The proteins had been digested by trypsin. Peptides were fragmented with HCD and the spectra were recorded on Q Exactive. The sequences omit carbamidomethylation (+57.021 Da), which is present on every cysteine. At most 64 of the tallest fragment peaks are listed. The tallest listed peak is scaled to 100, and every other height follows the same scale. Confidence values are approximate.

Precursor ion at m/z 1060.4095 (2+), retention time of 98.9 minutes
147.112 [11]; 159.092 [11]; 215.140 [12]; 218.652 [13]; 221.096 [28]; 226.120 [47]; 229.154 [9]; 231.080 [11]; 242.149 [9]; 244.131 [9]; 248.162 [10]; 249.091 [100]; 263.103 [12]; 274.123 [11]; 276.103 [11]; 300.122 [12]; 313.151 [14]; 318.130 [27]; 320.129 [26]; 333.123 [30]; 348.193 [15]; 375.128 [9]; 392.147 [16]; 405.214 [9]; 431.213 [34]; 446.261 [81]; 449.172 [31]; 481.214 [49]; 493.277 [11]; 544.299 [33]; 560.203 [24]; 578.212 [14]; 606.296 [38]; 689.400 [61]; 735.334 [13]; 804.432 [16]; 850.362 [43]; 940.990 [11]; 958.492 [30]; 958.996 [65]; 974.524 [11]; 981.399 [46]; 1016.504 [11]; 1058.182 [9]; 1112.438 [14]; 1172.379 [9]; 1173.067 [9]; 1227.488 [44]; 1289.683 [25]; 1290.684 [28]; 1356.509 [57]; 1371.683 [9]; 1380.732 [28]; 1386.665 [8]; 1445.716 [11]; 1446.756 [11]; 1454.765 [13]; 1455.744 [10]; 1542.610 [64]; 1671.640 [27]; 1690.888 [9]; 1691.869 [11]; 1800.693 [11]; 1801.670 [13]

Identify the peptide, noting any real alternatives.
* M(+15.99)TAEEWEDMMDECPTTK | secure

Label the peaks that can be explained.
y1 147.112
immonium W 159.092
a2 221.096
b2-H2O 231.080
y2 248.162
b2 249.091
b3 320.129
y4 446.261
b4 449.172
b5-H2O 560.203
b5 578.212
y5 606.296
y6 735.334
y7 850.362
y8 981.399
y9 1112.438
y10 1227.488
y11 1356.509
y12 1542.610
y13 1671.640
y14 1800.693

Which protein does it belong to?
EF-hand domain-containing protein (NEMVEDRAFT_v1g184228, A7S0P5), residues 110 to 126.